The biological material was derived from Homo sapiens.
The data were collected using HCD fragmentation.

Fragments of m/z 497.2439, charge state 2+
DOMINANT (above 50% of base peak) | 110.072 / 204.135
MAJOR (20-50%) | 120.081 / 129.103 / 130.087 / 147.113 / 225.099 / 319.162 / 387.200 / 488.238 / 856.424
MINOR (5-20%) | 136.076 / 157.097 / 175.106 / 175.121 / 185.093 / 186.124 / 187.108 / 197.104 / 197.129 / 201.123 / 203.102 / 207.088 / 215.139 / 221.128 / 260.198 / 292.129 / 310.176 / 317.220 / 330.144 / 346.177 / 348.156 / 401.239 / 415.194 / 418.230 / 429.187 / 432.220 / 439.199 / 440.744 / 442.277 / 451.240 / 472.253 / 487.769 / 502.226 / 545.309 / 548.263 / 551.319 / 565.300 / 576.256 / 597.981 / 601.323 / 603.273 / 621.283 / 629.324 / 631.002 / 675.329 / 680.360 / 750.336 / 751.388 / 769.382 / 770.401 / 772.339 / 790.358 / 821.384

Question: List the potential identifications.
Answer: HSGFFVDGK (prob. 0.99)

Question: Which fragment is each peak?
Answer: 147.113: y1 | 204.135: y2 | 319.162: y3 | 418.230: y4 | 565.300: y5 | 769.382: y7 | 856.424: y8 | 225.099: b2 | 429.187: b4 | 576.256: b5 | 675.329: b6 | 790.358: b7 | 129.103: y1-H2O | 130.087: y1-NH3 | 186.124: y2-H2O | 187.108: y2-NH3 | 751.388: y7-H2O | 207.088: b2-H2O | 772.339: b7-H2O | 197.104: a2 | 548.263: a5 | 488.238: parent-H2O^2 | 292.129: int(SGF) | 439.199: int(SGFF) | 110.072: imm. H | 120.081: imm. F

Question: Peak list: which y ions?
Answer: y1, y2, y3, y4, y5, y7 and y8.

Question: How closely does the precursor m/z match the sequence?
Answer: m/z calculated: 497.2431. Resulting error: +1.7 ppm.

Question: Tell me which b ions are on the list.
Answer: b2, b4, b5, b6 and b7.